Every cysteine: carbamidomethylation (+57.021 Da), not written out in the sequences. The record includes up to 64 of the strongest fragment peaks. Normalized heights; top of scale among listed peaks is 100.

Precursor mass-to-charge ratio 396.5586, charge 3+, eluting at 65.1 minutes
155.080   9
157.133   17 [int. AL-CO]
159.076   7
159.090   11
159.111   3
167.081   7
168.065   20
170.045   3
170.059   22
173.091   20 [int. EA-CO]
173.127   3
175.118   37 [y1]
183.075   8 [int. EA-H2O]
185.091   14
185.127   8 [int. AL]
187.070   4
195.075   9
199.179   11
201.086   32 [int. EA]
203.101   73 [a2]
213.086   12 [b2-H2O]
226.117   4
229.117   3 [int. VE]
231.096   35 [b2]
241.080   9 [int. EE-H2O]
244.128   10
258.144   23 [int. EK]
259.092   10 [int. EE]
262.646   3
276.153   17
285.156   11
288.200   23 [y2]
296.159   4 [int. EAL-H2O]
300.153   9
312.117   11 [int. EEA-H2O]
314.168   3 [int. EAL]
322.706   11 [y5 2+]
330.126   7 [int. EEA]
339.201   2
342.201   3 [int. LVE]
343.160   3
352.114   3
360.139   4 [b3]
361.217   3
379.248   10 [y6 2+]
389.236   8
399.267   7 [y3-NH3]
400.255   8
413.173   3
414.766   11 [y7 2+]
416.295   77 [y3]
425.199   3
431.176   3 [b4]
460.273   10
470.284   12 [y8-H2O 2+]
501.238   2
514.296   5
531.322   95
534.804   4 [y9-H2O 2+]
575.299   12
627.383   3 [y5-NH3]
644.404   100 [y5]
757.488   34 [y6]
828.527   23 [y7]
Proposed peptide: TEEALVEKLR, high, 99%
PTMs: none | Theoretical neutral mass: 1186.6558 Da | Precursor error: -1.5 ppm | Explained intensity: 66% | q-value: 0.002 | Protein match: Uncharacterized protein (NSPZN2_100309, A0ABM8R2V9) | Location: 273-282

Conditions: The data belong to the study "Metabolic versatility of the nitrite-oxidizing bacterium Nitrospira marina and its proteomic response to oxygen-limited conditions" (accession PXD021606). The sample originates from Nitrospira marina Nb-295. Sample details: strain: Nb-295; material: cells. Digestion protease: trypsin. MS used: Q Exactive.